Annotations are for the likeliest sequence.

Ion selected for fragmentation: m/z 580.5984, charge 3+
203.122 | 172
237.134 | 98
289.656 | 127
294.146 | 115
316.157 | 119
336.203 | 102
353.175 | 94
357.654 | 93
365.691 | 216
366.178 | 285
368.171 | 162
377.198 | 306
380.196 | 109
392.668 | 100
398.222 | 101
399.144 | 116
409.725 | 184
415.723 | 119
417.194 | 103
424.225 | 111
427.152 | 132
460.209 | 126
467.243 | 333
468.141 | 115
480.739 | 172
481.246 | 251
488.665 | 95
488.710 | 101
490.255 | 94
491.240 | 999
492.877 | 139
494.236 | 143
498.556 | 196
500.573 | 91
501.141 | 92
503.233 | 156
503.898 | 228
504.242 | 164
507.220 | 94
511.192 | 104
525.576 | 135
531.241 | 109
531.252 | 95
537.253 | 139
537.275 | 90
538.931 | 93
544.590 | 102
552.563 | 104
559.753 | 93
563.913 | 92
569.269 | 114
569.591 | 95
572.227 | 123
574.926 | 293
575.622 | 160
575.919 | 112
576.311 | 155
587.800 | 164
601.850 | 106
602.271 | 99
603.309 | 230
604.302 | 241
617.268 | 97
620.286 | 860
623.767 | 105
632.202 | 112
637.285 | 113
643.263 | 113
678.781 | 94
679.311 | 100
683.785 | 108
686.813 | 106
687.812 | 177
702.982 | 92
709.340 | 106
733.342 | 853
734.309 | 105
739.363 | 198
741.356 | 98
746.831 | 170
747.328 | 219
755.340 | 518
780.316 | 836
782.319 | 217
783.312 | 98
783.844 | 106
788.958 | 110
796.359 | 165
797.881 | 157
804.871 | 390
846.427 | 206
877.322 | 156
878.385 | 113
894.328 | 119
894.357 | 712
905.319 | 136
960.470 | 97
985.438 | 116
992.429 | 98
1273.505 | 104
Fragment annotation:
mz,ion
203.122,a2
237.134,internal-VH
336.203,internal-VHV
366.178,internal-VHE
368.171,b3
377.198,y3
380.196,internal-HEL
467.243,b4
480.739,b8^2+
491.240,y4
494.236,internal-HELN
503.233,internal-HVHE
503.898,y12^3+
574.926,parent-17^3+
576.311,a5
602.271,y5-18
604.302,b5
620.286,y5
637.285,y10^2+
686.813,y11^2+
733.342,b6
746.831,y12-17^2+
747.328,y12-17^2+ isotope
755.340,y12^2+
780.316,y6
796.359,y13-17^2+
804.871,y13^2+
846.427,b7
877.322,y7-17
894.357,y7
960.470,b8
Match: MVHVHELNC[+57.0215]ENMAR
Certainty: high
Mods: carbamidomethylation on C9; Monoisotopic mass: 1738.7702 Da; Intensity explained: 53%; Cleavages seen: 11 of 13

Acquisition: The sample comes from Adineta vaga. Recorded for this sample: material: whole animal soluble protein extract. Enzyme used for proteolysis: trypsin. Instrument used: timsTOF Pro.